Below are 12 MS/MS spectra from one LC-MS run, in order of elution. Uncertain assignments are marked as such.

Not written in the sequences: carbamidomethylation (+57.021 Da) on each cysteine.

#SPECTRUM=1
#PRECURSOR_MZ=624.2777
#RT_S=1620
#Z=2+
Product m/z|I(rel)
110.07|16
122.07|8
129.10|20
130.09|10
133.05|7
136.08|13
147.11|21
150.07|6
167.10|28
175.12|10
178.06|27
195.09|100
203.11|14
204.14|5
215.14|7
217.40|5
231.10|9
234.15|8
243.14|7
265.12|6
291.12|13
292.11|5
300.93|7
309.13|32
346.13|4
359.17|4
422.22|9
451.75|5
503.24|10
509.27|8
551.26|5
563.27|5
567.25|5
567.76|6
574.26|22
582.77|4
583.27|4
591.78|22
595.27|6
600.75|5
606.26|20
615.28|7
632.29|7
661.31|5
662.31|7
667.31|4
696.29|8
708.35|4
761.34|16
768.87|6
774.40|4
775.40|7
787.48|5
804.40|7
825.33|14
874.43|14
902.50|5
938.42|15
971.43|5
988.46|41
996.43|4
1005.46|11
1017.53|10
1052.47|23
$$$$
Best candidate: GHNLEENMM[Oxidation]R as its M+1 isotope [toss-up] or GHNLEENM[Oxidation]MR as its M+1 isotope [toss-up]
Fragment matches, taking the likeliest candidate:
- 175.12: y1
- 567.25: y4
- 696.29: y5
- 825.33: y6
- 938.42: y7
- 1052.47: y8
- 595.27: y9 2+
- 195.09: b2
- 309.13: b3
- 422.22: b4
- 551.26: b5
- 632.29: y5-CH4SO
- 761.34: y6-CH4SO
- 988.46: y8-CH4SO
- 563.27: y9-CH4SO 2+
- 291.12: b3-H2O
- 292.11: b3-NH3
- 167.10: a2
- 591.78: prec-CH4SO 2+
- 110.07: H immonium

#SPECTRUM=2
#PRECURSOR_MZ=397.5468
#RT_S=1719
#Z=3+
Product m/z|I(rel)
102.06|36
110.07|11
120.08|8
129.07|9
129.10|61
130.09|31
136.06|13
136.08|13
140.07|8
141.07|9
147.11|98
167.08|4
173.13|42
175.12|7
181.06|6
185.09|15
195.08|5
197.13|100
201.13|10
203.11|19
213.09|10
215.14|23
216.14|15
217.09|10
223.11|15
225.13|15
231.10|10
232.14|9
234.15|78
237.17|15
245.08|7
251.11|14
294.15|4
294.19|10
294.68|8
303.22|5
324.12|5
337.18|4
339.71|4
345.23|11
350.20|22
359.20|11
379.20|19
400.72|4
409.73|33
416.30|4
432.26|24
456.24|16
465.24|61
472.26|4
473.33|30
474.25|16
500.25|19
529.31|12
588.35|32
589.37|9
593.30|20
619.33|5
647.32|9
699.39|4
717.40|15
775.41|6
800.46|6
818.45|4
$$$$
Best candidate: ELETEDGLRK as its M+1 isotope [near certain]
Fragment matches:
- 147.11: y1
- 303.22: y2
- 416.30: y3
- 473.33: y4
- 237.17: y4 2+
- 588.35: y5
- 294.68: y5 2+
- 717.40: y6
- 359.20: y6 2+
- 818.45: y7
- 409.73: y7 2+
- 474.25: y8 2+
- 129.10: y1-H2O
- 130.09: y1-NH3
- 699.39: y6-H2O
- 350.20: y6-H2O 2+
- 400.72: y7-H2O 2+
- 465.24: y8-H2O 2+
- 225.13: b2-H2O
- 102.06: a1
- 215.14: a2
- 203.11: int ET-CO
- 213.09: int ET-H2O
- 217.09: int ED-CO
- 231.10: int ET
- 245.08: int ED

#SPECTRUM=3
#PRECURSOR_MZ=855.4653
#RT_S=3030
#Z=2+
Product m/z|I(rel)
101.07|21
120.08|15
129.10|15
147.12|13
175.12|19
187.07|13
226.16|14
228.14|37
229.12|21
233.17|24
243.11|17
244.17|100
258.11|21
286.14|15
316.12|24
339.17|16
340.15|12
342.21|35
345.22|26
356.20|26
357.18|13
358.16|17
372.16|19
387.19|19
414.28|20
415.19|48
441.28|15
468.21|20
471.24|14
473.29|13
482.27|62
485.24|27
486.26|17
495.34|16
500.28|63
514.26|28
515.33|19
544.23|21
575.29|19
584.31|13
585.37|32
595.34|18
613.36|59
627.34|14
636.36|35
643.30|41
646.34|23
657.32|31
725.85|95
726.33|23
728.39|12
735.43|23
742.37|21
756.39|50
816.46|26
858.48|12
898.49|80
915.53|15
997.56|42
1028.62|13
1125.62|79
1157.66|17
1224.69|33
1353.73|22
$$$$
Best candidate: LNQEVQVYVYQAVR as its M+1 isotope [near certain]
Fragment matches:
- 175.12: y1
- 473.29: y4
- 636.36: y5
- 735.43: y6
- 898.49: y7
- 997.56: y8
- 1125.62: y9
- 1224.69: y10
- 1353.73: y11
- 228.14: b2
- 356.20: b3
- 485.24: b4
- 584.31: b5
- 339.17: b3-NH3
- 468.21: b4-NH3
- 372.16: int NQE
- 101.07: Q immonium

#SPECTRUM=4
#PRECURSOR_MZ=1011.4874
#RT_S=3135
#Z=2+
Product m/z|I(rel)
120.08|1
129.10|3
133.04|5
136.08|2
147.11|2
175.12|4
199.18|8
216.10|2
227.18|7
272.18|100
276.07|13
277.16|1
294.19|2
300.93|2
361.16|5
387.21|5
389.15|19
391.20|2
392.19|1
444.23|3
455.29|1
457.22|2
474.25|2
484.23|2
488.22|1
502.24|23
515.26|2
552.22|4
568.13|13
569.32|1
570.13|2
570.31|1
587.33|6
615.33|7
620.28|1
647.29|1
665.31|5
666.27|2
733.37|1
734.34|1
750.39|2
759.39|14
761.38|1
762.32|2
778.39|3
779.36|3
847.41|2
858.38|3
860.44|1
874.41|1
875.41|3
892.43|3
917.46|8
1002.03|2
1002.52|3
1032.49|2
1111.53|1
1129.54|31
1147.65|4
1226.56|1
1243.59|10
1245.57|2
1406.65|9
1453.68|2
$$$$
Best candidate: LICDIYNPDGTPFAGDPR as its M+1 isotope [near certain]
Fragment matches:
- 175.12: y1
- 272.18: y2
- 444.23: y4
- 515.26: y5
- 759.39: y7
- 860.44: y8
- 917.46: y9
- 1032.49: y10
- 1129.54: y11
- 1243.59: y12
- 1406.65: y13
- 227.18: b2
- 387.21: b3
- 502.24: b4
- 615.33: b5
- 778.39: b6
- 892.43: b7
- 1111.53: y11-H2O
- 1226.56: y12-NH3
- 484.23: b4-H2O
- 875.41: b7-NH3
- 199.18: a2
- 474.25: a4
- 587.33: a5
- 750.39: a6
- 276.07: int CD
- 277.16: int IY
- 389.15: int ICD
- 391.20: int IYN
- 392.19: int DIY
- 552.22: int CDIY
- 120.08: F immonium
- 133.04: C(cam) immonium
- 136.08: Y immonium

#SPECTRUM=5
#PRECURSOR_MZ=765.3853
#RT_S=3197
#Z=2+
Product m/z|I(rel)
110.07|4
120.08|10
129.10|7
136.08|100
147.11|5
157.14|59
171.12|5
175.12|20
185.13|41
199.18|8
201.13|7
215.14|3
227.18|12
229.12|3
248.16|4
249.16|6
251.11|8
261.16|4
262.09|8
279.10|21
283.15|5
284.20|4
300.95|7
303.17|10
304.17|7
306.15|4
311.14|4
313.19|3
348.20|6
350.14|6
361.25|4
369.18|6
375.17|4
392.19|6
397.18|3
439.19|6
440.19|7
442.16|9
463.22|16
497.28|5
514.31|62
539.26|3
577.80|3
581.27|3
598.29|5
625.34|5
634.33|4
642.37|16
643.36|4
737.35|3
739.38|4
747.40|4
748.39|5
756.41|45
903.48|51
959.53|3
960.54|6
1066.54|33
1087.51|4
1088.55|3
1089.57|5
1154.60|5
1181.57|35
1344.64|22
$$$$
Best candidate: ALYDYFNQPLER as its M+1 isotope [near certain]
Fragment matches:
- 175.12: y1
- 304.17: y2
- 514.31: y4
- 642.37: y5
- 756.41: y6
- 903.48: y7
- 1066.54: y8
- 1181.57: y9
- 1344.64: y10
- 185.13: b2
- 348.20: b3
- 463.22: b4
- 497.28: y4-NH3
- 625.34: y5-NH3
- 739.38: y6-NH3
- 157.14: a2
- 251.11: int YD-CO
- 279.10: int YD
- 283.15: int YF-CO
- 311.14: int YF
- 392.19: int LYD
- 442.16: int YDY
- 120.08: F immonium
- 136.08: Y immonium

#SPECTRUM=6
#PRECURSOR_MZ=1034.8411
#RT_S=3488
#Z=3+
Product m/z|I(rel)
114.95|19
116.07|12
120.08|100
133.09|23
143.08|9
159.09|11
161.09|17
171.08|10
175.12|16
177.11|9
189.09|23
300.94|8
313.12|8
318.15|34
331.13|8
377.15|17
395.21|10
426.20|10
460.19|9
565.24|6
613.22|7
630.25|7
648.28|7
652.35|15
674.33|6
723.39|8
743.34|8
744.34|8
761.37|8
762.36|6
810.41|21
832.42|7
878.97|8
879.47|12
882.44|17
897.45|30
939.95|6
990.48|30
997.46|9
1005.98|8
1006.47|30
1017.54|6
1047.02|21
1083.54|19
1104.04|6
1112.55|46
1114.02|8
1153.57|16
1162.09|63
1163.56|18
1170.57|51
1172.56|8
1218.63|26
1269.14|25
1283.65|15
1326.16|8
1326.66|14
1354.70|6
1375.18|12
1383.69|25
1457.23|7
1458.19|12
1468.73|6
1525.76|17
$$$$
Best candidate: STFNN[Deamidated]TIVMITDTHGNAISWSSAGSLGYR as its M+1 isotope [toss-up] or STFN[Deamidated]NTIVMITDTHGNAISWSSAGSLGYR as its M+1 isotope [long shot]
Fragment matches, taking the likeliest candidate:
- 175.12: y1
- 395.21: y3
- 652.35: y6
- 723.39: y7
- 810.41: y8
- 897.45: y9
- 1083.54: y10
- 1170.57: y11
- 1283.65: y12
- 1354.70: y13
- 1468.73: y14
- 1525.76: y15
- 882.44: y17 2+
- 939.95: y18 2+
- 990.48: y19 2+
- 1047.02: y20 2+
- 1112.55: y21 2+
- 1162.09: y22 2+
- 1218.63: y23 2+
- 1269.14: y24 2+
- 1326.66: y25 2+
- 1383.69: y26 2+
- 1457.23: y27 2+
- 189.09: b2
- 565.24: b5
- 1153.57: y22-NH3 2+
- 1375.18: y26-NH3 2+
- 171.08: b2-H2O
- 318.15: b3-H2O
- 648.28: b6-H2O
- 761.37: b7-H2O
- 161.09: a2
- 313.12: int NN[Deamidated]T-H2O
- 331.13: int NN[Deamidated]T
- 377.15: int FNN[Deamidated]
- 120.08: F immonium
- 159.09: W immonium

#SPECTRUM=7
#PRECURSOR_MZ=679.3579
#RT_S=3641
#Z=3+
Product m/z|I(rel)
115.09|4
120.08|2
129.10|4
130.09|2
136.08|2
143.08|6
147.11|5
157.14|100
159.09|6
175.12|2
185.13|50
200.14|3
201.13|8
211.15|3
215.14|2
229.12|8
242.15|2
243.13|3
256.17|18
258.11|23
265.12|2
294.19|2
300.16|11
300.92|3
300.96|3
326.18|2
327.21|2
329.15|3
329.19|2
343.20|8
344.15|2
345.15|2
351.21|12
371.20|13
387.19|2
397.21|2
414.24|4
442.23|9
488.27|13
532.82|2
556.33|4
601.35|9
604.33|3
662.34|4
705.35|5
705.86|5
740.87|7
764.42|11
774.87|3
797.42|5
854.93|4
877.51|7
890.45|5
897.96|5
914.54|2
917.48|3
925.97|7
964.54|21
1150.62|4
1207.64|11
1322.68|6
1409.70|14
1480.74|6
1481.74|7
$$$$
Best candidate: AIAADLASDGWSLYLHGFK as its M+1 isotope [near certain]
Fragment matches:
- 147.11: y1
- 294.19: y2
- 351.21: y3
- 488.27: y4
- 601.35: y5
- 764.42: y6
- 877.51: y7
- 964.54: y8
- 1150.62: y9
- 1207.64: y10
- 604.33: y10 2+
- 1322.68: y11
- 1409.70: y12
- 705.35: y12 2+
- 1480.74: y13
- 740.87: y13 2+
- 797.42: y14 2+
- 854.93: y15 2+
- 890.45: y16 2+
- 925.97: y17 2+
- 185.13: b2
- 256.17: b3
- 327.21: b4
- 442.23: b5
- 129.10: y1-H2O
- 130.09: y1-NH3
- 157.14: a2
- 414.24: a5
- 115.09: int AA-CO
- 143.08: int AA
- 201.13: int SL
- 229.12: int DL
- 258.11: int AAD
- 300.16: int ADL
- 371.20: int IAAD
- 387.19: int DLAS
- 120.08: F immonium
- 136.08: Y immonium
- 159.09: W immonium
- 705.86: y12 2+ isotope
- 1481.74: y13 isotope

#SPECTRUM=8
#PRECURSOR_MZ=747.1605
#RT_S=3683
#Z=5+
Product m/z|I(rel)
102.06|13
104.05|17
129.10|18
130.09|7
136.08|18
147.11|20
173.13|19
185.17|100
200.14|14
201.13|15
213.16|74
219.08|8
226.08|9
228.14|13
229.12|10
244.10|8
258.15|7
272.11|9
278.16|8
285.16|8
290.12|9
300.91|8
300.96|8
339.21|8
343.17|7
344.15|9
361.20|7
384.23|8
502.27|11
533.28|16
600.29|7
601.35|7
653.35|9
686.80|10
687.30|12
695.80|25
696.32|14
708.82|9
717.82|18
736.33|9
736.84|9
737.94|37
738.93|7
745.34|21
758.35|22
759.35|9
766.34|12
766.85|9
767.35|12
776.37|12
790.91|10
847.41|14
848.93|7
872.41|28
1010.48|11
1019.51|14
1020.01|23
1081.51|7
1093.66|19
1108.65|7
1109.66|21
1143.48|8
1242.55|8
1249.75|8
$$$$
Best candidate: VLMSAVANAEHNYDLDVENLVISEAYANEGPTMK plus an aluminium ion in place of three protons (+23.958 Da), site not determined [toss-up]
Fragment matches:
- 147.11: y1
- 278.16: y2
- 533.28: y5
- 776.37: y7
- 847.41: y8
- 1010.48: y9
- 1081.51: y10
- 717.82: y13 2+
- 767.35: y14 2+
- 213.16: b2
- 502.27: b5
- 601.35: b6
- 758.35: b14 2+
- 872.41: b16 2+
- 129.10: y1-H2O
- 130.09: y1-NH3
- 361.20: y3-H2O
- 759.35: y7-NH3
- 708.82: y13-H2O 2+
- 185.17: a2
- 173.13: int IS-CO
- 200.14: int NL-CO
- 201.13: int IS
- 219.08: int MS
- 226.08: int EN-H2O
- 228.14: int NL
- 229.12: int DL
- 244.10: int EN
- 258.15: int SAV
- 272.11: int MSA-H2O
- 285.16: int VAN
- 290.12: int MSA
- 343.17: int VEN
- 344.15: int DLD
- 102.06: E immonium
- 104.05: M immonium
- 136.08: Y immonium

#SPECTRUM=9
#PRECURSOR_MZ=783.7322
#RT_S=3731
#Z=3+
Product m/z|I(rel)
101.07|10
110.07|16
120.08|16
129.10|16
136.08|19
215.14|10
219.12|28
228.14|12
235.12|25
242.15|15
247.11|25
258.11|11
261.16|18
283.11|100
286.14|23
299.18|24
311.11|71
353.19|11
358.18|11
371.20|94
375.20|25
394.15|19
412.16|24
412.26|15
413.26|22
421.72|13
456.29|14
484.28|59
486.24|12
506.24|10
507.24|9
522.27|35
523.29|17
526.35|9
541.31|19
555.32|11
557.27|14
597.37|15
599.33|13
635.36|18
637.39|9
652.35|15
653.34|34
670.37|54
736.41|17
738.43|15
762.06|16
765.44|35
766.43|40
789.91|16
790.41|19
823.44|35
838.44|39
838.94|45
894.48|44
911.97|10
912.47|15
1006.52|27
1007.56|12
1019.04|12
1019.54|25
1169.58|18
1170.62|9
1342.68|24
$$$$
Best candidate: M[Oxidation]YTLFPHVGDYLASTLFNNK as its M+2 isotope [near certain]
Fragment matches:
- 261.16: y2
- 375.20: y3
- 522.27: y4
- 635.36: y5
- 736.41: y6
- 823.44: y7
- 894.48: y8
- 1007.56: y9
- 1170.62: y10
- 1342.68: y12
- 789.91: y14 2+
- 838.44: y15 2+
- 911.97: y16 2+
- 1019.04: y18 2+
- 311.11: b2
- 412.16: b3
- 129.10: y1-H2O
- 358.18: y3-NH3
- 247.11: b2-CH4SO
- 394.15: b3-H2O
- 507.24: b4-H2O
- 283.11: a2
- 506.24: int PHVGD
- 110.07: H immonium
- 120.08: F immonium
- 136.08: Y immonium
- 790.41: y14 2+ isotope
- 838.94: y15 2+ isotope
- 912.47: y16 2+ isotope
- 1019.54: y18 2+ isotope

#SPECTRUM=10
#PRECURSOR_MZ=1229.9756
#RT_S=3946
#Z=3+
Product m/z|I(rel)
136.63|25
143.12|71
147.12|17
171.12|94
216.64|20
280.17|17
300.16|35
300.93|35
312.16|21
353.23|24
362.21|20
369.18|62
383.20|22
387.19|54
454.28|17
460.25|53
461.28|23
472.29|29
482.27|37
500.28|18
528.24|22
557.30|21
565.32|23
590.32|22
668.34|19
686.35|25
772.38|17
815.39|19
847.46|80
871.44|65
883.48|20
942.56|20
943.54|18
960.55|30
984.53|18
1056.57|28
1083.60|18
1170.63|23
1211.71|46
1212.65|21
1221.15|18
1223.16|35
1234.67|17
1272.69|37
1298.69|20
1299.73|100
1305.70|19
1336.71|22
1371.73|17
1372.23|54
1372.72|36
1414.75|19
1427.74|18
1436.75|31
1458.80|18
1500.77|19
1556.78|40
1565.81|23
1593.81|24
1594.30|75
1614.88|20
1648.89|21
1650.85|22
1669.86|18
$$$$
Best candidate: AVESLGEEEAQVFDAHLM[Oxidation]VLSDPELIGSIESNIK as its M+2 isotope [likely] or AVESLGEEEAQ[Deamidated]VFDAHLM[Oxidation]VLSDPELIGSIESNIK as its M+1 isotope [long shot]
Fragment matches, taking the likeliest candidate:
- 147.12: y1
- 461.28: y4
- 590.32: y5
- 847.46: y8
- 960.55: y9
- 1299.73: y12
- 1414.75: y13
- 1614.88: y15
- 1371.73: y25 2+
- 1500.77: y27 2+
- 1593.81: y29 2+
- 171.12: b2
- 300.16: b3
- 387.19: b4
- 500.28: b5
- 557.30: b6
- 686.35: b7
- 815.39: b8
- 1427.74: y26-NH3 2+
- 1556.78: y28-NH3 2+
- 369.18: b4-H2O
- 482.27: b5-H2O
- 668.34: b7-H2O
- 143.12: a2
- 1372.23: y25 2+ isotope
- 1594.30: y29 2+ isotope

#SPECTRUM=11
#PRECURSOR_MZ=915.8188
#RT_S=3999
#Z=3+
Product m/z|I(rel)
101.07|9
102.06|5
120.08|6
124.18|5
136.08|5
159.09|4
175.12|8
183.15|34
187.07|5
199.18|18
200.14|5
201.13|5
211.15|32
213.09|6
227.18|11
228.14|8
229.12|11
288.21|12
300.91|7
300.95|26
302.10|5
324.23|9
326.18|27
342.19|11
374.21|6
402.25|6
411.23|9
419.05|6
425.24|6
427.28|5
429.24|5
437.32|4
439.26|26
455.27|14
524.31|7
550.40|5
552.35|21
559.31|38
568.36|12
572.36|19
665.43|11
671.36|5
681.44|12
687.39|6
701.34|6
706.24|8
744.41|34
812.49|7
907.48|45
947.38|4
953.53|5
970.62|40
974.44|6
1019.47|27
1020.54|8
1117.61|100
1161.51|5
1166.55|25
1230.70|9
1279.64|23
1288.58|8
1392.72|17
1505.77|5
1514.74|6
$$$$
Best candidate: LIPLMITN[Deamidated]GMDGEQLPIYGDGLNIR as its M+1 isotope [very likely]
Fragment matches:
- 175.12: y1
- 288.21: y2
- 402.25: y3
- 572.36: y5
- 687.39: y6
- 744.41: y7
- 907.48: y8
- 1117.61: y10
- 559.31: y10 2+
- 1230.70: y11
- 227.18: b2
- 324.23: b3
- 437.32: b4
- 568.36: b5
- 681.44: b6
- 1514.74: b14
- 199.18: a2
- 183.15: int IP-CO
- 187.07: int GE
- 200.14: int LN-CO
- 211.15: int IP
- 228.14: int LN
- 302.10: int DGE
- 342.19: int PLM
- 374.21: int PIY
- 455.27: int IPLM
- 101.07: Q immonium
- 102.06: E immonium
- 136.08: Y immonium

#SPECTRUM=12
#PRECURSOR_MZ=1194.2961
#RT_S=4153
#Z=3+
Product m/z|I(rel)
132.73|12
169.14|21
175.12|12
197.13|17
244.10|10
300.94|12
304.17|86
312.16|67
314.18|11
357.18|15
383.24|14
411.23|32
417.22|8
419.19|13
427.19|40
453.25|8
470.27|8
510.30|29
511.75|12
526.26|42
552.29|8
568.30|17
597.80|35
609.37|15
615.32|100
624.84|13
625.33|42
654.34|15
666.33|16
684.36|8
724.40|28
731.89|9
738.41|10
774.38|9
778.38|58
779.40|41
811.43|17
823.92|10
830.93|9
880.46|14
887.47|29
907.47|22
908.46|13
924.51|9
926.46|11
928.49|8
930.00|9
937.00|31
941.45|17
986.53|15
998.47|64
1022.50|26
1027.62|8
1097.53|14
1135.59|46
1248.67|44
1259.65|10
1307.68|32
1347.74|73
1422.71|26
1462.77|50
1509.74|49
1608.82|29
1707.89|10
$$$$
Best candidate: LTHQDAIQDLLVDPVDVVVSDLPVGYYPVDER as its M+1 isotope [near certain]
Fragment matches:
- 175.12: y1
- 304.17: y2
- 419.19: y3
- 615.32: y5
- 778.38: y6
- 941.45: y7
- 998.47: y8
- 1097.53: y9
- 597.80: y10 2+
- 1307.68: y11
- 654.34: y11 2+
- 1422.71: y12
- 1509.74: y13
- 1608.82: y14
- 1707.89: y15
- 666.33: b6
- 907.47: b8
- 1022.50: b9
- 511.75: b9 2+
- 1135.59: b10
- 568.30: b10 2+
- 1248.67: b11
- 624.84: b11 2+
- 1347.74: b12
- 1462.77: b13
- 731.89: b13 2+
- 887.47: b16 2+
- 937.00: b17 2+
- 986.53: b18 2+
- 197.13: b2-H2O
- 928.49: b17-NH3 2+
- 244.10: int QD
- 312.16: int VDP
- 314.18: int VDV
- 357.18: int IQD
- 411.23: int VDPV
- 417.22: int PVGY
- 427.19: int DPVD
- 470.27: int IQDL
- 510.30: int PVDVV
- 609.37: int PVDVVV

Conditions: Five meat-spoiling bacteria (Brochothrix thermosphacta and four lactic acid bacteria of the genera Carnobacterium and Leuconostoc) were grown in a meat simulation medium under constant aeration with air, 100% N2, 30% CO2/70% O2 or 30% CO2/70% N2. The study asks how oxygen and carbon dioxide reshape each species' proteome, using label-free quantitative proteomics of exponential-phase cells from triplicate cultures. Sample details: material: bacterial cells; medium: meat simulation medium; time: exponential growth phase. Digestion enzyme: trypsin. Spectra were recorded on Q Exactive HF-X using HCD fragmentation.